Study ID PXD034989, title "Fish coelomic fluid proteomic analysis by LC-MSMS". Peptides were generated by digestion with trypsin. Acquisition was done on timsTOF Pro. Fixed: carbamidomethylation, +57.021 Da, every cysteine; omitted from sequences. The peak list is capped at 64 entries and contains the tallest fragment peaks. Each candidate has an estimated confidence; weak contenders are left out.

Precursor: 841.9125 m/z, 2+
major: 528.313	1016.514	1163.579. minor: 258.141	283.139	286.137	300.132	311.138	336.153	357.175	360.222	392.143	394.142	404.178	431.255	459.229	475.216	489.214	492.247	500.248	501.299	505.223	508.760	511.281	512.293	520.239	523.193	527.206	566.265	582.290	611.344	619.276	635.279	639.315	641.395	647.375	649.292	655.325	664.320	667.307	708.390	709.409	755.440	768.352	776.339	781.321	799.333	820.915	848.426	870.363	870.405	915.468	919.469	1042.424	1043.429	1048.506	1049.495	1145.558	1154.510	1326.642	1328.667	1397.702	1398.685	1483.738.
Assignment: DGIAYFTCNIPANVK, 99%
Error: -1.7 ppm
Bonds covered: 10 of 14
Order not fixed by the main ion series: D1-I3, N13-K15
Annotation: 258.14 [a3]; 283.14 [internal PAN]; 286.14 [b3]; 311.14 [internal YF]; 357.18 [b4]; 360.22 [y3]; 431.26 [y4]; 492.25 [a5]; 500.25 [y9-NH3++]; 508.76 [y9++]; 511.28 [y5-NH3]; 520.24 [b5]; 523.19 [internal FTCN]; 528.31 [y5]; 582.29 [y10++]; 639.32 [a6]; 641.40 [y6]; 649.29 [b6-H2O]; 667.31 [b6]; 755.44 [y7]; 768.35 [b7]; 915.47 [y8]; 1016.51 [y9]; 1042.42 [b9]; 1043.43 [b9 M+1]; 1145.56 [y10-H2O]; 1163.58 [y10]; 1326.64 [y11]